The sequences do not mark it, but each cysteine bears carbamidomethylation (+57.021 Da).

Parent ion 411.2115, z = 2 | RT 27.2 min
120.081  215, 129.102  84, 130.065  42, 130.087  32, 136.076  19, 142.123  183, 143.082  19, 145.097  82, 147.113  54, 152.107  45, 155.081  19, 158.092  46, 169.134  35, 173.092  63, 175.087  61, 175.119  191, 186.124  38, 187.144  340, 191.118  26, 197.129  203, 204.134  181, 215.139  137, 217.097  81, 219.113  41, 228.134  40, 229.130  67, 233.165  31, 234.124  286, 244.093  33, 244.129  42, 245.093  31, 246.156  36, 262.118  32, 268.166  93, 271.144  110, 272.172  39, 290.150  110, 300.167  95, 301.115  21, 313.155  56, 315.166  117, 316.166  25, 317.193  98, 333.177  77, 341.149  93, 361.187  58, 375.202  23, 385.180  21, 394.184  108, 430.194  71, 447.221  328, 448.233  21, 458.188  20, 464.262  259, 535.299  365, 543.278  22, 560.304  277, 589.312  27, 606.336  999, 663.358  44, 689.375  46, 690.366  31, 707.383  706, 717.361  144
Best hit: NFLNEGK [very strong]
Monoisotopic mass: 820.4079 Da; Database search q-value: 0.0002; Measured neutral mass: 820.408 Da; Residues whose order the peaks leave open: N1-F2
Peak identities:
| m/z | ion |
|---|---|
| 120.08 | imm(F) |
| 129.10 | y1-H2O |
| 130.09 | y1-NH3 |
| 147.11 | y1 |
| 186.12 | y2-H2O |
| 204.13 | y2 |
| 234.12 | a2 |
| 245.09 | b2-NH3 |
| 262.12 | b2 |
| 301.12 | int. NEG |
| 315.17 | y3-H2O |
| 333.18 | y3 |
| 375.20 | b3 |
| 430.19 | y4-NH3 |
| 447.22 | y4 |
| 543.28 | y5-NH3 |
| 560.30 | y5 |
Probably co-isolated: ITAAFAAR (2+), giving y1 175.12, b2 215.14, y2 246.16, y3 317.19, y4 464.26, y5 535.30, y6 606.34, y7 707.38

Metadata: Species of origin: Moorella thermoacetica ATCC 39073. Recorded for this sample: strain: ATCC 39073. The protein sample was treated with trypsin for digestion. Fragment spectra were generated by HCD and measured on Orbitrap Fusion Lumos.